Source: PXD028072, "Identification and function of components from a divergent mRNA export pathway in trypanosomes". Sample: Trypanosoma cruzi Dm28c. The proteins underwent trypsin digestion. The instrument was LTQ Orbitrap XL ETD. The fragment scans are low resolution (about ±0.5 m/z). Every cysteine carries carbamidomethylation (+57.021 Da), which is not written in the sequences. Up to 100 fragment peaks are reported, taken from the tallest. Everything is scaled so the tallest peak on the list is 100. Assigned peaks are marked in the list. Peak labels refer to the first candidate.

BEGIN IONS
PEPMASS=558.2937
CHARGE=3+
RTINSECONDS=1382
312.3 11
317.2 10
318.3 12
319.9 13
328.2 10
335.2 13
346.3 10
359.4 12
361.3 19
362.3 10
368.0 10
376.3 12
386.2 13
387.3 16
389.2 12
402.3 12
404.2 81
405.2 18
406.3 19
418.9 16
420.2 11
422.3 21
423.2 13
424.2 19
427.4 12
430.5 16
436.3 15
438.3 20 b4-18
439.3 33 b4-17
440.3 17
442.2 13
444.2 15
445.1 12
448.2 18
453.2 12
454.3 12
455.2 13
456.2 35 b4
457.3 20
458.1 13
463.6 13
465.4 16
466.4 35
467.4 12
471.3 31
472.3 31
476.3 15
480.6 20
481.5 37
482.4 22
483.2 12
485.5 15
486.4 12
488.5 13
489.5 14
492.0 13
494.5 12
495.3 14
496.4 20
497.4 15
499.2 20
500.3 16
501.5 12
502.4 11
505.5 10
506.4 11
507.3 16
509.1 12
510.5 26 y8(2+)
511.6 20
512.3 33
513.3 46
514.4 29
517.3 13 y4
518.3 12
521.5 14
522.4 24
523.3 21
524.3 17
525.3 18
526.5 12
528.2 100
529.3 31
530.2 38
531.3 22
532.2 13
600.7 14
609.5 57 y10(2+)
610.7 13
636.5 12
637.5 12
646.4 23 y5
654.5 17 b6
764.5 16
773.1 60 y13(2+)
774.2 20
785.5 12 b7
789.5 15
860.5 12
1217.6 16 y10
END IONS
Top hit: KNNVPTMNQEELKK (confidence 98%)
Chemical formula: C70H121N21O24S
Calculated monoisotopic mass: 1671.8614 Da
Share of listed intensity explained: 16%
Cleavages seen: 6 of 13
Observed mass: 1671.859 Da
Order taken from the database: N2-V4, P5-T6, N8-Q9, E11-K14